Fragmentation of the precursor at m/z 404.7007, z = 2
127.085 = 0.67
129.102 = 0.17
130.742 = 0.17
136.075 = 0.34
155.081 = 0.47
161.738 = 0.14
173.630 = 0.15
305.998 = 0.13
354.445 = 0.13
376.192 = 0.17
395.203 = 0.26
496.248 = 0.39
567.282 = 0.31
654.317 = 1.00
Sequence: GPSATGYR 99%
PTMs: none
Molecular formula: C34H53N11O12
Monoisotopic mass: 807.3875 Da
Matched intensity: 80%
Protein: Protein tfg-1 (tfg-1, Q9U1W1)
Residues: 473-480
Species: Caenorhabditis elegans
Precursor neutral mass: 807.387 Da
Order not fixed by the main ion series: G6-R8
Annotation: a2 at 127.085; Y immonium at 136.075; b2 at 155.081; y7 2+ at 376.192; y3 at 395.203; y4 at 496.248; y5 at 567.282; y6 at 654.317

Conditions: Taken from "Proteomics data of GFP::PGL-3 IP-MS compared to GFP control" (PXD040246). The origin of the sample is Caenorhabditis elegans. Sample details: material: embryos; treatment: heat stress (26 °C); extract: GFP-Trap immunoprecipitation. Enzyme: trypsin. Tandem mass spectra were obtained on Orbitrap Exploris 480 by means of HCD fragmentation.